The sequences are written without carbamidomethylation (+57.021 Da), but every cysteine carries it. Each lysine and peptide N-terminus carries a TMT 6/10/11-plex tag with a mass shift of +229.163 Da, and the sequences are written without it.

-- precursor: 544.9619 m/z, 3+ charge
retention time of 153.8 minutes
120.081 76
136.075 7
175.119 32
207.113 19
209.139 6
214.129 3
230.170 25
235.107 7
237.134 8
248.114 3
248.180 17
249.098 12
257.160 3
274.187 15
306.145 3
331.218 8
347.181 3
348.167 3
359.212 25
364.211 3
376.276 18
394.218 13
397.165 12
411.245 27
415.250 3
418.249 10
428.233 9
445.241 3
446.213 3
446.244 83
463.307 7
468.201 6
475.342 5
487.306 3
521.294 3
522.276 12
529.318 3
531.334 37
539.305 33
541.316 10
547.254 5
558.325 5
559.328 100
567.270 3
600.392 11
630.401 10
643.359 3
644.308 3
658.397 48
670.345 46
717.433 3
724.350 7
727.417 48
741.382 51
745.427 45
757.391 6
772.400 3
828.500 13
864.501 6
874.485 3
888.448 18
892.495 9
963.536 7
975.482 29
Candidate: ESLVSFAMQHVR
Confidence: secure, 99%
Modified residues: only the fixed ones
Calculated monoisotopic mass: 1631.8657 Da
Precursor mass error: -1.1 ppm
Intensity explained: 86%
Cleavages seen: 11 of 11
Taxon: Homo sapiens
Stretches of unproven order: none
Identified fragments:
| m/z | ion |
|---|---|
| 175.12 | y1+ |
| 274.19 | y2+ |
| 411.25 | y3+ |
| 539.31 | y4+ |
| 670.35 | y5+ |
| 741.38 | y6+ |
| 888.45 | y7+ |
| 975.48 | y8+ |
| 359.21 | b1+ |
| 446.24 | b2+ |
| 559.33 | b3+ |
| 658.40 | b4+ |
| 745.43 | b5+ |
| 892.50 | b6+ |
| 963.54 | b7+ |
| 257.16 | y2-NH3+ |
| 394.22 | y3-NH3+ |
| 521.29 | y4-H2O+ |
| 522.28 | y4-NH3+ |
| 724.35 | y6-NH3+ |
| 428.23 | b2-H2O+ |
| 541.32 | b3-H2O+ |
| 727.42 | b5-H2O+ |
| 874.49 | b6-H2O+ |
| 331.22 | a1+ |
| 418.25 | a2+ |
| 531.33 | a3+ |
| 630.40 | a4+ |
| 717.43 | a5+ |
| 864.50 | a6+ |
| 207.11 | internal SF-CO |
| 209.14 | internal HV-CO |
| 235.11 | internal SF |
| 237.13 | internal HV |
| 306.15 | internal SFA |
| 397.17 | internal MQH |
| 468.20 | internal AMQH |
| 120.08 | F immonium |
| 230.17 | tag ion |

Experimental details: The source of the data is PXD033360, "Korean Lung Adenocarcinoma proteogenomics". The sample is from Homo sapiens. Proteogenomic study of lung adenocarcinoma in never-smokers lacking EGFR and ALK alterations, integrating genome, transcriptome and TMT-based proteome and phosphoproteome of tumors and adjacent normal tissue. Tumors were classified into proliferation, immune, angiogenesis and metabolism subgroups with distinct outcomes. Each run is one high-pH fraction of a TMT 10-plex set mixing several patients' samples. Sample conditions: material: lung tissue; clinical group: never-smoker lung adenocarcinoma without EGFR or ALK alteration; extract: tryptic peptides, high-pH reversed-phase fraction, global proteome; fraction: 18. Protease used: trypsin. The peptide ions were fragmented by HCD; the mass spectrometer was Q Exactive.